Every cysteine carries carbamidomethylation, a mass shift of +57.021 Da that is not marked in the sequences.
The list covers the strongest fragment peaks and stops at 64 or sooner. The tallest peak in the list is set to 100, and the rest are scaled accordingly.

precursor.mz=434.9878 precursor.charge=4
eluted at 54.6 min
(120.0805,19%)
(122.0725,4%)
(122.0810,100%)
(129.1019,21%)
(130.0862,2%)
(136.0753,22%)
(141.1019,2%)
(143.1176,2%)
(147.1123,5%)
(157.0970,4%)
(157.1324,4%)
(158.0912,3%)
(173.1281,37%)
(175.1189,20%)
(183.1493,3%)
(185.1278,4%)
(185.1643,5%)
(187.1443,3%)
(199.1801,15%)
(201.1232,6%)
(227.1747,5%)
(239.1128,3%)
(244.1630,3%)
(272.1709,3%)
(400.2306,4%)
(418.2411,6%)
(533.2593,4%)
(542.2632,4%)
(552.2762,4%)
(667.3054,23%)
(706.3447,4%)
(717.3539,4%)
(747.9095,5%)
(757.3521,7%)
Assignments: y1-17 = 158.0912, y1 = 175.1189, a2 = 199.1801, b2 = 227.1747, y3-18 = 400.2306, y3 = 418.2411, y4 = 533.2593, y9^2+ = 542.2632, y13^2+ = 706.3447, y6 = 717.3539
Call: LLVGASIHTQPSDKDR (probable)
Modified residues: none; Formula: C74H125N23O25; Calculated monoisotopic mass: 1735.9217 Da; Error: +0.2 ppm; Matched intensity: 19%; Neutral mass: 1735.922 Da

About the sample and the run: The sample: organism: marine phytoplankton community (marine metagenome); material: seawater particulate biomass on GFF filter; setting: coastal Antarctic surface ocean, shipboard incubation. Proteins were subjected to digestion with trypsin. Analysis was carried out on Orbitrap Fusion.